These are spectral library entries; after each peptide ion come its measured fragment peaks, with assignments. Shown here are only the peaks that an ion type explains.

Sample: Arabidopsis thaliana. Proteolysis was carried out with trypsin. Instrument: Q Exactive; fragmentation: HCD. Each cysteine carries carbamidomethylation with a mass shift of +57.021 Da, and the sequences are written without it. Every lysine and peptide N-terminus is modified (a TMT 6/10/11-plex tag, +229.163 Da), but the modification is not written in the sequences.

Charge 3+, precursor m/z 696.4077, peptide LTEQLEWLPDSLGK
159.094 83 <imm. W>
230.174 77 <intact tag>
300.125 9 <int. PDS>
315.266 11 <a1>
343.259 37 <b1>
376.282 100 <y1>
433.305 42 <y2>
444.308 17 <b2>
546.390 15 <y3>
573.353 15 <b3>
633.423 25 <y4>
701.413 33 <b4>
748.451 13 <y5>
814.497 18 <b5>
845.502 43 <y6>
915.553 8 <a6>
943.546 55 <b6>
ID confidence: 0.99